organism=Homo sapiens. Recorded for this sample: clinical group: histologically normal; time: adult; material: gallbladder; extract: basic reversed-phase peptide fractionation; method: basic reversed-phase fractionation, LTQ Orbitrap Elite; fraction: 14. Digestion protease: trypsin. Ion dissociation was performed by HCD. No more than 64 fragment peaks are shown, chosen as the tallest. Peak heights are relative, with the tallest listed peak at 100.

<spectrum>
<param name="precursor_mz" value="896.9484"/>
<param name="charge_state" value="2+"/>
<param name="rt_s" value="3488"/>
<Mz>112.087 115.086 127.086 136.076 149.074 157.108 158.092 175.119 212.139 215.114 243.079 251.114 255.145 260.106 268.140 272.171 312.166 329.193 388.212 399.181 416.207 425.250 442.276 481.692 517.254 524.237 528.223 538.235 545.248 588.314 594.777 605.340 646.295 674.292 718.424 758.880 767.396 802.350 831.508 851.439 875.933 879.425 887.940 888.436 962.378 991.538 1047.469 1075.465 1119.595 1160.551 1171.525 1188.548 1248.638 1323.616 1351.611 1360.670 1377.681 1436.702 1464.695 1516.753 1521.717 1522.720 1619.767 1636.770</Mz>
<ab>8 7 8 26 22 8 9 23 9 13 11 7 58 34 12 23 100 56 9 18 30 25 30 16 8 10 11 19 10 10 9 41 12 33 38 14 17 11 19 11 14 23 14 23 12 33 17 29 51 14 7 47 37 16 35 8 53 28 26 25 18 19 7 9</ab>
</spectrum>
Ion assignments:
m/z 175.119: y(1) +R
m/z 272.171: y(2) +P
m/z 329.193: y(3) +G
m/z 442.276: y(4) +L
m/z 605.340: y(5) +Y
m/z 718.424: y(6) +L
m/z 831.508: y(7) +I
m/z 991.538: y(8) +C[Carbamidomethyl]
m/z 1119.595: y(9) +Q
m/z 1248.638: y(10) +E
m/z 1377.681: y(11) +E
m/z 767.396: y(12)^2 +R
m/z 260.106: b(2) +MQ
m/z 416.207: b(3) +R
m/z 545.248: b(4) +E
m/z 674.292: b(5) +E
m/z 802.350: b(6) +Q
m/z 962.378: b(7) +C[Carbamidomethyl]
m/z 481.692: b(7)^2
m/z 1075.465: b(8) +I
m/z 538.235: b(8)^2
m/z 1188.548: b(9) +L
m/z 594.777: b(9)^2
m/z 1351.611: b(10) +Y
m/z 1464.695: b(11) +L
m/z 1521.717: b(12) +G
m/z 157.108: y(1)-H2O
m/z 158.092: y(1)-NH3
m/z 255.145: y(2)-NH3
m/z 312.166: y(3)-NH3
m/z 425.250: y(4)-NH3
m/z 588.314: y(5)-NH3
m/z 1516.753: y(12)-NH3
m/z 758.880: y(12)-NH3^2
m/z 243.079: b(2)-NH3
m/z 399.181: b(3)-NH3
m/z 528.223: b(4)-NH3
m/z 1171.525: b(9)-NH3
m/z 388.212: a(3)
m/z 517.254: a(4)
m/z 646.295: a(5)
m/z 1047.469: a(8)
m/z 1160.551: a(9)
m/z 1323.616: a(10)
m/z 1436.702: a(11)
m/z 887.940: p-H2O^2
m/z 888.436: p-NH3^2
m/z 112.087: Imm-R-NH3
m/z 136.076: Imm-Y
m/z 1522.720: b(12) 13C
Matches:
- MQREEQC[Carbamidomethyl]ILYLGPR, 0.99
Theoretical neutral mass: 1791.8760 Da | Error: +3.5 ppm | Explained intensity: 89% | Bonds covered: 12 of 13 | Source protein: Peptidyl-prolyl cis-trans isomerase FKBP5 (FKBP5, Q13451) | Protein positions: 209-222 | Protein's organism: Homo sapiens